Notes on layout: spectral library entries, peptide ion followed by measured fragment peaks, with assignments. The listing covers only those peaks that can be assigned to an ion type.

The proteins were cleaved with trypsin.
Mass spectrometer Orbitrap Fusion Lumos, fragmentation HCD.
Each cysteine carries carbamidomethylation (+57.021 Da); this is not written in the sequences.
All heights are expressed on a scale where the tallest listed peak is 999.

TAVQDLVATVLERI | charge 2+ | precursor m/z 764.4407
145.097	323	a2
173.092	572	b2
254.151	120	b3-H2O
272.161	166	b3
288.204	99	y2
299.174	116	int. AVQ
343.162	234	int. VQD
357.178	125	int. QDL
515.246	123	b5
530.333	108	y4
629.399	124	y5
730.448	277	y6
801.484	999	y7
900.553	584	y8
1013.647	177	y9
1014.644	197	y9 isotope
1128.667	339	y10
1256.727	152	y11
1257.729	201	y11 isotope
Confidence: 99%

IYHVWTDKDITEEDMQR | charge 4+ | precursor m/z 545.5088
110.072	128	Imm-H
136.076	400	Imm-Y
159.092	103	Imm-W
175.120	389	y1
187.145	96	int. IT-CO
201.124	176	int. DI-CO
213.088	78	int. TE-H2O
215.140	79	int. IT
217.613	58	y3^2
229.119	77	int. DI
231.098	87	int. TE
237.136	97	int. HV
249.161	196	a2
286.152	177	y2-NH3
301.131	239	int. YH
303.179	538	y2
350.186	64	b5^2
400.199	125	int. YHV
414.215	399	b3
434.220	682	y3
513.283	229	b4
549.247	999	y4
579.784	252	b9^2
636.326	116	b10^2
660.278	169	y5-H2O
677.841	147	b11-H2O^2
678.289	522	y5
686.849	115	b11^2
699.363	137	b5
751.370	83	b12^2
751.873	85	b12^2 isotope
789.321	129	y6-H2O
807.332	210	y6
874.405	81	y14-H2O^2
915.437	71	b7
1158.558	84	b9
Confidence: 99%